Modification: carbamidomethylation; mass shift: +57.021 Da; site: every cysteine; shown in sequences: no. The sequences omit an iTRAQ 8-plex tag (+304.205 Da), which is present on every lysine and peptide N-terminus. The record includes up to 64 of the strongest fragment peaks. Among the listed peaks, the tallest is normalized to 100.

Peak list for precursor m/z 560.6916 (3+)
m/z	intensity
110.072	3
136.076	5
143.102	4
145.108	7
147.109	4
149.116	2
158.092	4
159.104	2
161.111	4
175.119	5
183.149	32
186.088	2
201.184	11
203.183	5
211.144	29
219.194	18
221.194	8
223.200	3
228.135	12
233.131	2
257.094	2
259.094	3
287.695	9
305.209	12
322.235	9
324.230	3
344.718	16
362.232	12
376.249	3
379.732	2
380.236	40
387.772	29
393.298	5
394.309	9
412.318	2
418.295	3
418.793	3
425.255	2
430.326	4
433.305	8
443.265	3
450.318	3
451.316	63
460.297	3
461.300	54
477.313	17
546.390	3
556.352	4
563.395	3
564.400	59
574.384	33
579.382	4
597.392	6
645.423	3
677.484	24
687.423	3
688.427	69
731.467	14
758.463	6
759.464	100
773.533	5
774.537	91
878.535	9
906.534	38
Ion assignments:
759.464 → b5
774.537 → y4
688.427 → b4
451.316 → y1
564.400 → y2
461.300 → b2
906.534 → b6
574.384 → b3
183.149 → int. PL-CO
211.144 → int. PL
387.772 → y4^2+
677.484 → y3
731.467 → a5
228.135 → int. LN
362.232 → b1
305.209 → tag ion
878.535 → a6
433.305 → a2
158.092 → int. NA-CO
546.390 → a3
186.088 → int. NA
Peptide matches: {"GVLNAFPLIK": 0.99}
Mods: only the fixed ones
Elemental formula: C66[13C]14H134N18[15N]2O18
Precursor mass error: -3.9 ppm
Cleavages seen: 9 of 9
Protein: Glycerol-3-phosphate dehydrogenase NAD-dependent C-terminal domain-containing protein (PTTT1_LOCUS7271, A0A8J9S0X0)
Protein's organism: Phaeodactylum tricornutum
Measured neutral mass: 1679.053 Da
Order taken from the database: none

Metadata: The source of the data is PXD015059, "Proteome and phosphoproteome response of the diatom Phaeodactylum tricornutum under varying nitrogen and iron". Species sampled: Phaeodactylum tricornutum. The sample: material: cells. The proteins had been digested by trypsin. MS instrument: LTQ Orbitrap Velos.